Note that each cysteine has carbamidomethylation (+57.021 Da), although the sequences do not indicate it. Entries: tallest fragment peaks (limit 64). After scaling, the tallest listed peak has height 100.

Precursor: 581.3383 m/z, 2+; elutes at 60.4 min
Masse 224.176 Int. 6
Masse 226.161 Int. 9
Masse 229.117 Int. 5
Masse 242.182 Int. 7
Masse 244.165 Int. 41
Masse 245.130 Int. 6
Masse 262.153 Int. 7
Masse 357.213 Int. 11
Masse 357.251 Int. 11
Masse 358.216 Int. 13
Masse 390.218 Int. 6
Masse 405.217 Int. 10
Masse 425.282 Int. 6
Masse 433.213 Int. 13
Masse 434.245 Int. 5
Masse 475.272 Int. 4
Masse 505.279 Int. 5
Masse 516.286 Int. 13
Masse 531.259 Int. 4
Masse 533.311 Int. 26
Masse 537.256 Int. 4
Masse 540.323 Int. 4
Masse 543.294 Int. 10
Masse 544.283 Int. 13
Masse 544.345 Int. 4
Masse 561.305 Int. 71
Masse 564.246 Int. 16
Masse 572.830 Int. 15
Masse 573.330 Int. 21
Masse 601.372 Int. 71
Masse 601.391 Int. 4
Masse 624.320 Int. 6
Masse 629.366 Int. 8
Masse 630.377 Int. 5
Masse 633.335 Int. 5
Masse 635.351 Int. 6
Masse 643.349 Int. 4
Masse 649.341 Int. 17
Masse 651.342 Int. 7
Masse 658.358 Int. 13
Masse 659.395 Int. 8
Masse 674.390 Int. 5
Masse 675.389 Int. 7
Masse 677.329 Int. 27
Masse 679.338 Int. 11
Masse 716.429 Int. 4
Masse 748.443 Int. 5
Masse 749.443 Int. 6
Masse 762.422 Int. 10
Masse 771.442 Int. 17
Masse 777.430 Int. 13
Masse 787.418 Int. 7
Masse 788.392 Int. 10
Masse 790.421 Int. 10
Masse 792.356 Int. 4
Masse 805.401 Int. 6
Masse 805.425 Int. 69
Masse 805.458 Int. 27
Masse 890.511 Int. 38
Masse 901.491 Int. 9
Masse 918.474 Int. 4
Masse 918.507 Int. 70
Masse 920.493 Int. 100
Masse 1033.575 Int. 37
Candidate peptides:
1. KLDGFPFLPK	0.99
Modified residues: none; Elemental formula: C58H88N12O13; Theoretical neutral mass: 1160.6594 Da; Mass error: +2.3 ppm; Explained intensity: 72%; Bonds covered: 8 of 9
Fragment ions: y2 = 244.17 | y3 = 357.25 | y5 = 601.37 | y6 = 748.44 | y7 = 805.46 | y8 = 920.49 | y9 = 1033.58 | b2 = 242.18 | b3 = 357.21 | b5 = 561.31 | b6 = 658.36 | b7 = 805.43 | b8 = 918.51 | b2-H2O = 224.18 | b5-H2O = 543.29 | b5-NH3 = 544.28 | b7-H2O = 787.42 | b7-NH3 = 788.39 | b8-NH3 = 901.49 | a5 = 533.31 | a7 = 777.43 | a8 = 890.51 | p-NH3^2 = 572.83 | internal LD = 229.12 | internal FP = 245.13 | internal PFL = 358.22 | internal FPFL = 505.28 | p-NH3^2 M+1 = 573.33

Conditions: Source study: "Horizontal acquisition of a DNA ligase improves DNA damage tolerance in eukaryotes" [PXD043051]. The biological material was derived from Adineta vaga. The enzyme used for digestion was trypsin. Run on timsTOF Pro.